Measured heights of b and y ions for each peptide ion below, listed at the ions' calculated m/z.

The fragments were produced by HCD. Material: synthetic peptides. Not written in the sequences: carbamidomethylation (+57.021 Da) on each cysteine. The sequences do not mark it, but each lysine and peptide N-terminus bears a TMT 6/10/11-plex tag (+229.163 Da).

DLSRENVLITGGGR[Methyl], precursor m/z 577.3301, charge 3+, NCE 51
189.13 689 y1
246.16 60 y2
303.18 90 y3
345.20 999 b1
351.21 130 b4^2
360.20 330 y4
415.73 80 b5^2
458.28 470 b2
461.25 470 y5
472.75 310 b6^2
522.29 130 b7^2
545.31 270 b3
574.33 240 y6
578.83 80 b8^2
687.41 160 y7
693.40 20 y13^2
786.48 50 y8
830.46 10 b5
900.53 60 y9
944.50 30 b6
1029.57 30 y10
1043.57 10 b7

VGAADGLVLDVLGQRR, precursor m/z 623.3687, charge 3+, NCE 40
175.12 380 y1
258.65 30 y4^2
315.20 80 y5^2
329.24 140 b1
331.22 20 y2
364.73 659 y6^2
386.26 80 b2
422.24 50 y7^2
457.30 190 b3
459.28 10 y3
478.79 60 y8^2
516.30 100 y4
528.33 200 b4
584.86 10 y10^2
613.37 440 y11^2
629.38 70 y5
643.36 400 b5
670.89 10 y12^2
700.38 999 b6
706.40 20 y13^2
728.45 150 y6
741.92 10 y14^2
770.43 120 y15^2
813.47 719 b7
843.48 90 y7
847.49 50 b15^2
912.54 220 b8
956.56 90 y8
1025.62 30 b9
1055.63 30 y9
1140.65 150 b10
1225.74 20 y11

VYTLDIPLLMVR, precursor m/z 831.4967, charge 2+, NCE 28
175.12 150 y1
274.19 30 y2
329.24 509 b1
492.30 170 b2
518.31 40 y4
593.35 120 b3
706.43 90 b4
728.45 180 y6
821.46 999 b5
841.53 959 y7
934.54 310 b6
956.56 100 y8
1069.64 120 y9
1144.68 70 b8
1170.69 140 y10
1257.77 60 b9
1333.75 500 y11
1487.87 60 b11

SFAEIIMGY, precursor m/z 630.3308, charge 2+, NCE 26
182.08 140 y1
239.10 200 y2
370.14 180 y3
483.23 20 y4
535.31 20 b3
664.35 320 b4
777.43 999 b5
890.52 999 b6
1021.56 190 b7
1078.58 150 b8

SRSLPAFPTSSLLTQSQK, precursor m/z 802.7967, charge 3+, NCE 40
237.16 50 b2^2
280.67 60 b3^2
317.20 60 b1
337.21 50 b4^2
376.28 879 y1
385.74 180 b5^2
421.26 360 b6^2
473.30 100 b2
494.79 569 b7^2
504.33 450 y2
543.32 440 b8^2
560.34 70 b3
591.37 999 y3
593.84 380 b9^2
637.36 330 b10^2
673.42 130 b4
680.87 430 b11^2
719.42 400 y4
737.42 90 b12^2
770.47 50 b5
793.96 40 b13^2
820.47 639 y5
841.51 400 b6
867.49 20 y14^2
933.56 280 y6
988.58 599 b7
1046.64 60 y7
1085.63 10 b8
1133.67 40 y8
1186.68 30 b9
1220.70 40 y9
1273.71 20 b10
1321.75 20 y10
1360.74 80 b11
1418.81 20 y11
1473.83 20 b12

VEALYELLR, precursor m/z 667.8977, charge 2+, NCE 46
175.12 999 y1
288.20 120 y2
329.24 290 b1
347.20 20 y5^2
401.29 250 y3
439.26 10 y7^2
458.28 569 b2
529.32 809 b3
530.33 230 y4
642.40 859 b4
693.39 50 y5
805.47 300 b5
806.48 160 y6
877.51 120 y7
934.51 220 b6
1006.56 60 y8

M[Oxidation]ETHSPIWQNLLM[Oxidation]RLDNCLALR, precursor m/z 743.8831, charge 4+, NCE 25
372.68 333 b4^2
416.20 999 b5^2
521.27 333 b7^2
714.72 500 y17^3
809.43 333 y13^2
831.39 333 b5
873.46 166 y14^2
966.50 500 y15^2
1071.57 999 y17^2
1115.09 166 y18^2

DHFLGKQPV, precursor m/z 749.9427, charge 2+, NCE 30
215.14 100 y2
345.20 400 b1
482.26 170 b2
577.85 50 y8^2
578.85 280 b6^2
629.32 110 b3
642.88 999 b7^2
691.40 100 b8^2
742.41 240 b4
757.48 260 y5
799.43 50 b5
870.56 180 y6
1017.63 110 y7
1154.69 150 y8
1156.69 60 b6

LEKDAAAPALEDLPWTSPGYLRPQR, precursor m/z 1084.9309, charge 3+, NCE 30
729.39 143 y12^2
785.93 999 y13^2
841.97 143 b12^2
898.51 143 b13^2
944.58 143 b4
1155.11 143 y21^2
1682.94 285 b12

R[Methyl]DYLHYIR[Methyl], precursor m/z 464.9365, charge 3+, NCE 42
189.13 999 y1
200.65 50 b1^2
258.16 529 b2^2
301.67 200 y4^2
302.22 190 y2
339.69 110 b3^2
358.22 10 y5^2
396.23 80 b4^2
400.29 30 b1
464.76 260 b5^2
465.28 729 y3
515.31 80 b2
546.30 20 b6^2
602.34 290 y4
678.38 70 b3
715.42 50 y5
791.46 150 b4
878.49 30 y6
928.52 20 b5
993.52 30 y7

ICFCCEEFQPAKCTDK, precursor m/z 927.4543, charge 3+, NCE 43
343.25 659 b1
376.28 999 y1
491.30 150 y2
503.28 669 b2
555.32 40 y5^2
590.84 20 y6^2
592.35 140 y3
639.37 190 y7^2
650.35 270 b3
703.40 20 y8^2
752.38 220 y4
776.93 20 y9^2
810.38 230 b4
970.41 120 b5
1099.46 190 b6
1109.64 40 y5
1180.68 30 y6
1228.50 210 b7
1277.73 130 y7
1375.57 60 b8
1503.63 50 b9

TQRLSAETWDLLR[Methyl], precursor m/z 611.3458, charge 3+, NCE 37
189.13 480 y1
302.22 40 y2
308.19 120 b3^2
331.22 60 b1
364.73 10 b4^2
408.25 30 b5^2
415.30 420 y3
443.77 20 b6^2
459.28 50 b2
508.29 150 b7^2
530.33 120 y4
558.81 100 b8^2
651.85 50 b9^2
709.37 999 b10^2
716.41 110 y5
751.41 30 y12^2
765.91 160 b11^2
817.46 140 y6
822.45 60 b12^2
946.50 50 y7
1015.57 10 b7
1017.54 50 y8
1104.57 50 y9
1116.62 10 b8
1217.65 30 y10
1417.73 30 b10

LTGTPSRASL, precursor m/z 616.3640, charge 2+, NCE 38
132.10 140 y1
219.13 300 y2
290.17 50 y3
343.25 789 b1
444.30 340 b2
446.27 70 y4
471.78 759 b7^2
501.32 260 b3
507.30 130 b8^2
533.30 50 y5
550.82 450 b9^2
630.36 420 y6
731.40 70 y7
786.46 210 b6
788.43 350 y8
889.47 999 y9

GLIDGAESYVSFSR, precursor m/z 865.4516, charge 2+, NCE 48
175.12 529 y1
262.15 120 y2
287.19 999 b1
400.28 639 b2
409.22 80 y3
496.25 100 y4
513.36 210 b3
595.32 50 y5
628.39 440 b4
685.41 360 b5
756.45 270 b6
758.38 20 y6
845.42 70 y7
885.49 160 b7
972.52 80 b8
1102.52 80 y10